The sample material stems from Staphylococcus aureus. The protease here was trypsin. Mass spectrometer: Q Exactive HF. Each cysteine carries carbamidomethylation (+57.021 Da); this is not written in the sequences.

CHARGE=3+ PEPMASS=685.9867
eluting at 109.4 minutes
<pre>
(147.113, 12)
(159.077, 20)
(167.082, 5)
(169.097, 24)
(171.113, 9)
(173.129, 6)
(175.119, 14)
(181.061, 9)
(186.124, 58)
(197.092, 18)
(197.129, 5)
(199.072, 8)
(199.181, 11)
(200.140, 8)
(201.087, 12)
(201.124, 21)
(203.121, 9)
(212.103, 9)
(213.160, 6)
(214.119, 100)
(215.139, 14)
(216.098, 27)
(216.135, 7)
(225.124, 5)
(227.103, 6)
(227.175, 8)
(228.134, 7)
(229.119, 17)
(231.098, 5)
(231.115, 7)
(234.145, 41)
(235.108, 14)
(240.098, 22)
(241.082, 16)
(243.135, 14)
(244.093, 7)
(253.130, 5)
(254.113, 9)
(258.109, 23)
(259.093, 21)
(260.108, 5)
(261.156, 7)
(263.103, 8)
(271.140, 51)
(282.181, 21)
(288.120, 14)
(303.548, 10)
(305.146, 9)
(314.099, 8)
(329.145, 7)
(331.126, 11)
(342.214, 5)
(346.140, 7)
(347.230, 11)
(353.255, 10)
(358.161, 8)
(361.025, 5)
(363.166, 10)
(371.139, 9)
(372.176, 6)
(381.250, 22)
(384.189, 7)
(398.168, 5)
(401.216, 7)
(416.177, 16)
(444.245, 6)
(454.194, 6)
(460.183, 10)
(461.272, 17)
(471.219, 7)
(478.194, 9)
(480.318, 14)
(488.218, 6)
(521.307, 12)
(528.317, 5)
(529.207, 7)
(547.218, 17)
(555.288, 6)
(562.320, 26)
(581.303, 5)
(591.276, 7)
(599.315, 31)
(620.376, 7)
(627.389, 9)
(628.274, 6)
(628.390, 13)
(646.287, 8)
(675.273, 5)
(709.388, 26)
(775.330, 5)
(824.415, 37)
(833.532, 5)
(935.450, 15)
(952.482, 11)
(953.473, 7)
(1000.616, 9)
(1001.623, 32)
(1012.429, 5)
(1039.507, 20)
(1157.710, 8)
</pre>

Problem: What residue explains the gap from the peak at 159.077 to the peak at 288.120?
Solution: The gap equals 129.043 and corresponds to glutamate (E), which has a residue mass of 129.043.

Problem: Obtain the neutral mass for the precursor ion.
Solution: It comes to 2054.938 Da, via (m/z − 1.00728) × 3.

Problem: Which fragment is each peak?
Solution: 147.113 = y1 +K; 234.145 = y2 +S; 347.230 = y3 +I; 461.272 = y4 +N; 562.320 = y5 +T; 709.388 = y6 +F; 824.415 = y7 +D; 952.482 = y8 +Q; 1039.507 = y9 +S; 159.077 = b2 +SA; 288.120 = b3 +E; 416.177 = b4 +Q; 547.218 = b5 +M; 646.287 = b6 +V; 775.330 = b7 +E; 216.135 = y2-H2O; 444.245 = y4-NH3; 935.450 = y8-NH3; 398.168 = b4-H2O; 529.207 = b5-H2O; 628.274 = b6-H2O; 329.145 = int AEQ; 331.126 = int SQD; 358.161 = int VEE; 363.166 = int FTN; 372.176 = int EEL; 460.183 = int AEQM; 478.194 = int SQDF; 488.218 = int EQMV

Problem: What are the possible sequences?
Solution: SAEQMVEELSQDFTNISK [0.99]

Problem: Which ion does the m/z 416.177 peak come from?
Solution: The peak at m/z 416.177 is the ion b4, which here means the first 4 residues (SAEQ), charge 1+.

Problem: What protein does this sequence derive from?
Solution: DNA starvation/stationary phase protection protein (dps, W8TUK8), residues 90 to 107.